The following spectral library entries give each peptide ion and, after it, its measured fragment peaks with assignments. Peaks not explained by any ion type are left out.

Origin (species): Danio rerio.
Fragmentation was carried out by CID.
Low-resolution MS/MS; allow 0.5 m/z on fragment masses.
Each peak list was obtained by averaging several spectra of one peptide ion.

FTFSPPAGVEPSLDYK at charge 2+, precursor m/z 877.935
• 636.80 [1.00] y12 2+
• 722.40 [0.58] y6
• 1078.80 [0.26] y10
• 754.00 [0.25] y14 2+
• 1359.80 [0.23] y13
• 1175.60 [0.22] y11
• 483.20 [0.20] b4
• 425.40 [0.16] y3
• 833.40 [0.16] y7-H2O
• 851.60 [0.15] y7
How sure: 99%

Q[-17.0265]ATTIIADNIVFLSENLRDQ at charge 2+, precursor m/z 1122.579
• 861.40 [1.00] y7
• 1024.60 [0.88] b10
• 1383.80 [0.73] b13
• 1025.60 [0.50] b10 13C
• 1384.80 [0.45] b13 13C
• 774.40 [0.39] y6
• 974.60 [0.36] y8
• 1270.80 [0.34] b12
• 862.40 [0.32] y7 13C
• 1984.20 [0.26] b18 13C
• 531.20 [0.24] y4
• 1828.00 [0.24] b17 13C
• 1113.60 [0.24] precursor-H2O 2+
• 645.40 [0.22] y5
• 1827.00 [0.22] b17
• 975.40 [0.22] y8 13C
• 1271.80 [0.22] b12 13C
• 1634.00 [0.21] y14
• 1220.60 [0.21] y10
• 1105.60 [0.20] b11-H2O
• 1103.60 [0.19] y9-H2O
• 1983.00 [0.19] b18
• 611.40 [0.17] b6
• 844.40 [0.17] y7-NH3
• 1634.80 [0.16] y14 13C
• 1221.60 [0.16] y10 13C
• 1472.00 [0.15] b14 13C
• 367.20 [0.15] b4-H2O
• 1470.80 [0.14] b14
• 418.40 [0.13] y3
• 480.20 [0.11] b5-H2O
• 843.40 [0.10] y7-H2O
• 498.20 [0.09] b5
• 1006.60 [0.08] b10-H2O
How sure: 99%